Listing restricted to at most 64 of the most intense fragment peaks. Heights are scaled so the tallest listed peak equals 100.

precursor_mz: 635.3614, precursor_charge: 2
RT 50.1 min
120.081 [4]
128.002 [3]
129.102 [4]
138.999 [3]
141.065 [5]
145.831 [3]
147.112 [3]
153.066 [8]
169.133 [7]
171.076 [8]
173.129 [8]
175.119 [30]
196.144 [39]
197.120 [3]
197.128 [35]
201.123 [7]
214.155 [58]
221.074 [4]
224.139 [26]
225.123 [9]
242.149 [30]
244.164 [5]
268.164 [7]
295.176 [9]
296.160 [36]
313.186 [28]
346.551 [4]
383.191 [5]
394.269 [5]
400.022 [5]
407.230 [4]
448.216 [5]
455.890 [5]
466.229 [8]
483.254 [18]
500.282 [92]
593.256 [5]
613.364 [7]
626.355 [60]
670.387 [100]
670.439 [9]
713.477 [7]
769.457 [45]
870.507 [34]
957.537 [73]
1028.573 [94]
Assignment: QLASTVGIPVER
Confidence: confident
Lower-ranked matches: -
Chemical formula: C55H96N16O18; Theoretical neutral mass: 1268.7089 Da; Mass error: -0.5 ppm; Bonds covered: 8 of 11; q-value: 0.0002; Source protein: Translation initiation factor IF-2 (infB, A0A2K8U6V3); Protein positions: 8-19; Protein's organism: Candidatus Thiodictyon; Neutral mass: 1268.708 Da; Order not shown by the fragments: Q1-L2, P9-E11
Peak assignments: 169.13: internal-PV-CO | 173.13: internal-TV-CO | 175.12: y1 | 197.13: internal-PV | 201.12: internal-TV | 214.16: a2 | 224.14: b2-H2O | 225.12: b2-NH3 | 242.15: b2 | 268.16: internal-GIP | 295.18: b3-H2O | 296.16: b3-NH3 | 313.19: b3 | 383.19: b4-NH3 | 483.25: b5-H2O | 500.28: y4 | 613.36: y5 | 626.36: precursor-H2O²⁺ | 670.39: y6 | 769.46: y7 | 870.51: y8 | 957.54: y9 | 1028.57: y10

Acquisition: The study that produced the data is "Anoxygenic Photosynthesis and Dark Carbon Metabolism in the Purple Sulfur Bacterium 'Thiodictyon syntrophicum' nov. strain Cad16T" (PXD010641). The sample material stems from Candidatus Thiodictyon syntrophicum str. Cad16. Digestion enzyme: trypsin. Fragmentation by HCD; spectra measured on Q Exactive.